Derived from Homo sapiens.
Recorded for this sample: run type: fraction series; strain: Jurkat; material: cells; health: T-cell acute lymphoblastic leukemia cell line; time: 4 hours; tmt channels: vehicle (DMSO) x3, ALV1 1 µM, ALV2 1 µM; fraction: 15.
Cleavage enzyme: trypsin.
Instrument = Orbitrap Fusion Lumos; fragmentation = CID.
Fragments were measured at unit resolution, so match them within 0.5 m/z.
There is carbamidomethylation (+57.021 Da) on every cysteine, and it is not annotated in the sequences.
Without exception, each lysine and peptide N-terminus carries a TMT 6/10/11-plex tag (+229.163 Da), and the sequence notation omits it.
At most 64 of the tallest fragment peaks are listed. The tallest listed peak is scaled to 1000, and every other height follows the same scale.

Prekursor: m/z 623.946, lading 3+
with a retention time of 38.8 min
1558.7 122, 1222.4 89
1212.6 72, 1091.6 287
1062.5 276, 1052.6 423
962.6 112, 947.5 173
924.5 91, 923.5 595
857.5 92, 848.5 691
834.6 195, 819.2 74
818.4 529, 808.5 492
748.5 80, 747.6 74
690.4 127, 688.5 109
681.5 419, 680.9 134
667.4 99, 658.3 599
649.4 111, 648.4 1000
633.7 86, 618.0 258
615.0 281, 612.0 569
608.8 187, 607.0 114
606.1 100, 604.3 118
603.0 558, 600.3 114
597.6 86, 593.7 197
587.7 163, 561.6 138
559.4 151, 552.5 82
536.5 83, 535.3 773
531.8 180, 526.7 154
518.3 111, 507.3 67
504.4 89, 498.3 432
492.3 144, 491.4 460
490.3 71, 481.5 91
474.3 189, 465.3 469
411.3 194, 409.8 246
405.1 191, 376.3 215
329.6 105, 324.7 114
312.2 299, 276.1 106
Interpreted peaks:
ion	m/z
y(2)	312.2
y(3)	411.3
y(4)	498.3
y(5)	658.3
y(5)++	329.6
y(6)	818.4
y(6)++	409.8
y(7)	947.5
y(7)++	474.3
y(8)	1062.5
y(8)++	531.8
y(9)	1222.4
y(9)++	612.0
b(3)	535.3
b(4)	648.4
b(5)	808.5
b(6)	923.5
b(7)	1052.6
b(7)++	526.7
b(8)	1212.6
b(8)++	607.0
b(11)	1558.7
b(12)++	848.5
y(7)-H2O++	465.3
a(3)	507.3
precursor-H2O+++	618.0
b(4) 13C	649.4
y(6) 13C	819.2
b(6) 13C	924.5
Match: GTFLCDECCSVHR
Confidence in the match: near certain
Modifications: only the fixed ones
Formula: C73[13C]4H121N22[15N]O25S3
Share of listed intensity explained: 62%
Backbone bonds with an ion: 10 of 12
Observed mass: 1868.816 Da
Residues whose order the peaks leave open: G1-F3